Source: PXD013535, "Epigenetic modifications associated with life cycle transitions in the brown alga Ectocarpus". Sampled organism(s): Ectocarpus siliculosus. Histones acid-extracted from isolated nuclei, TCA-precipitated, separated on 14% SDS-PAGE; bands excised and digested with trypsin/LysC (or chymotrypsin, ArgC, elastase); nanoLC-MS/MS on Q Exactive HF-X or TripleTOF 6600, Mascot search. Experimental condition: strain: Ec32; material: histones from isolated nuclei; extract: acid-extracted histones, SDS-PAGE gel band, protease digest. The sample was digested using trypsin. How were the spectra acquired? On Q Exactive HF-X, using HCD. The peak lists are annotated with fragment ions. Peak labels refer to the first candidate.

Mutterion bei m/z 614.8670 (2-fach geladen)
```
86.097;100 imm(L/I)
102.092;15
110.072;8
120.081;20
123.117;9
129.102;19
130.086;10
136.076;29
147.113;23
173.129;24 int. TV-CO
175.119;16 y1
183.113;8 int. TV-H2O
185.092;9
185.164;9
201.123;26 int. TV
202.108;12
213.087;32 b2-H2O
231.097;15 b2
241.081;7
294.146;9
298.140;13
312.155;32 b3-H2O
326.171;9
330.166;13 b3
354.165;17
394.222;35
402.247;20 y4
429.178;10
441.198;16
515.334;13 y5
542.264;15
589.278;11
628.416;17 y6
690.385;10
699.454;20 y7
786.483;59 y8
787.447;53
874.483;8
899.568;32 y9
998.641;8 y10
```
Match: ETVLSALIGVAR - 99%
PTMs: none
Precursor error: +0.6 ppm
Cleavages seen: 8 of 11
Organism: Ectocarpus siliculosus
Observed mass: 1227.719 Da
Residues whose order the peaks leave open: E1-T2, G9-A11